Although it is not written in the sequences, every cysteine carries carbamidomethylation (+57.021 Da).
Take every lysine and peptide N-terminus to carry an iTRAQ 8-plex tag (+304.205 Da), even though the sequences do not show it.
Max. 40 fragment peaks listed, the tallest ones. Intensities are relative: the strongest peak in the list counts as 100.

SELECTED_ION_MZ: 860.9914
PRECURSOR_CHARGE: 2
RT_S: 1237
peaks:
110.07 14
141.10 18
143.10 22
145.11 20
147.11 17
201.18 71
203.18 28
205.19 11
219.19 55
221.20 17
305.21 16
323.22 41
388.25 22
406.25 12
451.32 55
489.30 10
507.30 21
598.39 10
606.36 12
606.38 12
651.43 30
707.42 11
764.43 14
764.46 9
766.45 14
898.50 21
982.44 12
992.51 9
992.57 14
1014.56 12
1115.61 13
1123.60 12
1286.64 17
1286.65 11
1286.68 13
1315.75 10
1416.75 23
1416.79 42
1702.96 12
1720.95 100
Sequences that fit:
  TTVTGVEMFK 99%
Chemical formula: C63[13C]14H129N17[15N]2O22S; Calculated monoisotopic mass: 1719.9691 Da; Precursor mass error: -0.5 ppm; Bonds covered: 7 of 9; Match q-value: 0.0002; Residues the ladder does not order: T1-T2, V6-E7
Fragment matches:
- tag ion, 305.21
- y1, 451.32
- b2-H2O, 489.30
- b2, 507.30
- y2, 598.39
- b3, 606.38
- b4, 707.42
- b5, 764.46
- b7, 992.57
- y6, 1014.56
- y7, 1115.61
- b8, 1123.60

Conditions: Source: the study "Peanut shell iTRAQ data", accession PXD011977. Species of origin: Arachis hypogaea. Recorded for this sample: run type: fraction series; material: shell; extract: high-pH reversed-phase peptide fraction; itraq channels: mixed treatment conditions. Digest: trypsin. The mass spectrometer was TripleTOF 5600.